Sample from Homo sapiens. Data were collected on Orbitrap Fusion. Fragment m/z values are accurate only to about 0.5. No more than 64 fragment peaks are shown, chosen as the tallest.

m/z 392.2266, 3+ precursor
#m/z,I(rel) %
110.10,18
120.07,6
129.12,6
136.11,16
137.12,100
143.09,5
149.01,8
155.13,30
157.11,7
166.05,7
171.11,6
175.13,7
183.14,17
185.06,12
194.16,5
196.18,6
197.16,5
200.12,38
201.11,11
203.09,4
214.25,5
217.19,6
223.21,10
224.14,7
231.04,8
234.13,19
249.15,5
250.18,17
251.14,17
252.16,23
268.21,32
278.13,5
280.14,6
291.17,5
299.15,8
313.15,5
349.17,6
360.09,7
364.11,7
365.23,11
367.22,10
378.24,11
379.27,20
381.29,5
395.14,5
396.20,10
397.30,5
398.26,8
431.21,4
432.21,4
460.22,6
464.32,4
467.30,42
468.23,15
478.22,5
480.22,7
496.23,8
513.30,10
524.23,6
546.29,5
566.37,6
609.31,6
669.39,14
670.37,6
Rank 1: LK[+8.0142]DDEVAQLK[+8.0142] (confidence 0.99)
Modifications: a heavy SILAC label on K2 and a heavy SILAC label on K10
Formula: C38[13C]12H87N9[15N]4O18
Mass error: +0.3 ppm
Protein: L-lactate dehydrogenase B chain (LDHB, P07195)
Location: 309-318
Protein's organism: Homo sapiens
Fragment annotation: 137.12 y1-H2O | 155.13 y1 | 183.14 b3^2+ | 234.13 y4^2+ | 250.18 b2 | 251.14 y2-NH3 | 268.21 y2 | 365.23 b3 | 378.24 y3-H2O | 379.27 y3-NH3 | 396.20 y3 | 467.30 y4 | 468.23 y4 13C | 480.22 b4 | 566.37 y5 | 609.31 b5